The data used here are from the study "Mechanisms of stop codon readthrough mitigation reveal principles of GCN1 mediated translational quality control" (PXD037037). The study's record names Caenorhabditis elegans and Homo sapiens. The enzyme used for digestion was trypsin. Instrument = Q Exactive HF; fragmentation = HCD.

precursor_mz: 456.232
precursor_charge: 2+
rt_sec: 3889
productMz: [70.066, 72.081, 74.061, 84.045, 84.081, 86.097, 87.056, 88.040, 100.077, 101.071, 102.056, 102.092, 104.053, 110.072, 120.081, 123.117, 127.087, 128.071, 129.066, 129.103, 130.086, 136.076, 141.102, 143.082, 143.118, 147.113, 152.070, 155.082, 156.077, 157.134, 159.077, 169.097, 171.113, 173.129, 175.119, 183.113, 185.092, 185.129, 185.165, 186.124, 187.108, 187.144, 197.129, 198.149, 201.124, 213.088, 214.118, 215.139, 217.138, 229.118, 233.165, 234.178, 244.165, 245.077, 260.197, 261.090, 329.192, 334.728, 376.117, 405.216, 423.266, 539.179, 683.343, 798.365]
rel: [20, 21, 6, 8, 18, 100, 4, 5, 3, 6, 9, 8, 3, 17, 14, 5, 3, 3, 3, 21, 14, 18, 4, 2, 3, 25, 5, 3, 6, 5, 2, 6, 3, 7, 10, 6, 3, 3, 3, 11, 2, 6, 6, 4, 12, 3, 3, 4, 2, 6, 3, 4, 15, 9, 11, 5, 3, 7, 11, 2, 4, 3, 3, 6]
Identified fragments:
mz,ion
147.113,y1 +K
260.197,y2 +I
683.343,y5 +EMY
798.365,y6 +D
229.118,b2 +LD
129.103,y1-H2O
130.086,y1-NH3
201.124,a2
376.117,internal-DEM
539.179,internal-DEMY
84.045,Imm-E-H2O
84.081,Imm-K-NH3
86.097,Imm-L/I
88.040,Imm-D
102.056,Imm-E
104.053,Imm-M
136.076,Imm-Y
Candidate peptides:
1. LDEMYIK (prob. 95%)
Elemental formula: C41H66N8O13S
Calculated mass: 910.4470 Da
Share of listed intensity explained: 50%
Protein: BAAT/acyl-CoA thioester hydrolase protein (C31H5.6, B3WFZ3)
Protein's organism: Caenorhabditis elegans
Observed mass: 910.449 Da
Stretches of unproven order: E3-Y5